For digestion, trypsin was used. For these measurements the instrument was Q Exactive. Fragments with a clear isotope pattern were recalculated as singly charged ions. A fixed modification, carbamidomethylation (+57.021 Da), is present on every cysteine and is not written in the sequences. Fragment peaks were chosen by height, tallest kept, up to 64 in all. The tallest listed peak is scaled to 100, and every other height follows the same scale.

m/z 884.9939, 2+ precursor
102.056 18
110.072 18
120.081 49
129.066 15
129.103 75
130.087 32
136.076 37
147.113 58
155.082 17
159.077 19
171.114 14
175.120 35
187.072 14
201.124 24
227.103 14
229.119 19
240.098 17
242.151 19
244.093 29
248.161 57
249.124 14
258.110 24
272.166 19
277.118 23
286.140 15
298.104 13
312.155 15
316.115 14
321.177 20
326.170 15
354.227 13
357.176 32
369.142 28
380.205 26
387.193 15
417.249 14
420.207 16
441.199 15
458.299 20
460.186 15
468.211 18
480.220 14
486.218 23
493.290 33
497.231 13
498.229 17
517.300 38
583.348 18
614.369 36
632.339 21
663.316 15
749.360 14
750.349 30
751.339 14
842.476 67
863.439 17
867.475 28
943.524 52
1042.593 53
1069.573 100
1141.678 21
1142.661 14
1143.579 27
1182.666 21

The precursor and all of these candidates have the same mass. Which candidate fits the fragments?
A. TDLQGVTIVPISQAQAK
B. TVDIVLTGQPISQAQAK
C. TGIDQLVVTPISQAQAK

The answer is C. Matched fragment ions of the b and y series: 4 for A, 5 for B and 8 for C.

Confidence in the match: very high, 99%
Peak assignments: 129.103 y1-H2O | 842.476 y8 | 147.113 y1 | 1042.593 y10 | 943.524 y9 | 357.176 internal IDQ | 130.087 y1-NH3 | 201.124 y2-NH3 | 632.339 y6 | 159.077 b2 | 387.193 b4 | 286.140 internal GID | 417.249 y4